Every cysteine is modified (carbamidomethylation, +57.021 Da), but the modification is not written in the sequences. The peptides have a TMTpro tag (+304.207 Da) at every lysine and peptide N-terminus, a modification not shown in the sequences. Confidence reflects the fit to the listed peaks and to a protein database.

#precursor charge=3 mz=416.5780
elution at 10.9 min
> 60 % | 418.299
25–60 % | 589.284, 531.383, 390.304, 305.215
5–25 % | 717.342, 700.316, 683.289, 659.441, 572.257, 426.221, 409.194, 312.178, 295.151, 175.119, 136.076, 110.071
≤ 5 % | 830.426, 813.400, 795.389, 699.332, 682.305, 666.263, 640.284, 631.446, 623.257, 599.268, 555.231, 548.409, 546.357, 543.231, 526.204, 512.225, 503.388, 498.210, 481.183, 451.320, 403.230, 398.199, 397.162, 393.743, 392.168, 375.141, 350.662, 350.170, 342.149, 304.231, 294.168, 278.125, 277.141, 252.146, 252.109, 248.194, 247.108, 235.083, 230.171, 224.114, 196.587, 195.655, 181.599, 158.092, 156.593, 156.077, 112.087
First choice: LLQYNHR (0.99)
Modifications: only the fixed ones
Molecular formula: C50[13C]7H91N15[15N]2O14
Theoretical neutral mass: 1246.7107 Da
Error: +1.2 ppm
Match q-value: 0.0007
Source protein: Galectin-3 (Lgals3, P16110)
Position in protein: 232-238
Measured neutral mass: 1246.712 Da
Termini: one end was not made by the enzyme
Fragment matches: [(175.12, "y(1)"), (312.18, "y(2)"), (156.59, "y(2)^2"), (426.22, "y(3)"), (589.28, "y(4)"), (717.34, "y(5)"), (830.43, "y(6)"), (418.30, "b(1)"), (531.38, "b(2)"), (659.44, "b(3)"), (158.09, "y(1)-17"), (294.17, "y(2)-18"), (409.19, "y(3)-17"), (572.26, "y(4)-17"), (700.32, "y(5)-17"), (350.66, "y(5)-17^2"), (813.40, "y(6)-17"), (390.30, "a(1)"), (503.39, "a(2)"), (631.45, "a(3)"), (224.11, "internal-NH-28"), (252.11, "internal-NH"), (543.23, "internal-QYNH"), (110.07, "H immonium"), (112.09, "R-17 immonium"), (136.08, "Y immonium"), (305.22, "whole tag")]

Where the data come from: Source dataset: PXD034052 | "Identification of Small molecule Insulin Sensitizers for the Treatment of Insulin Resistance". The sample originates from Mus musculus. The sample: multiplex: pooled TMTpro-16plex channels of mixed experimental conditions. Digestion: trypsin. Instrument: Orbitrap Eclipse (fragmentation by HCD).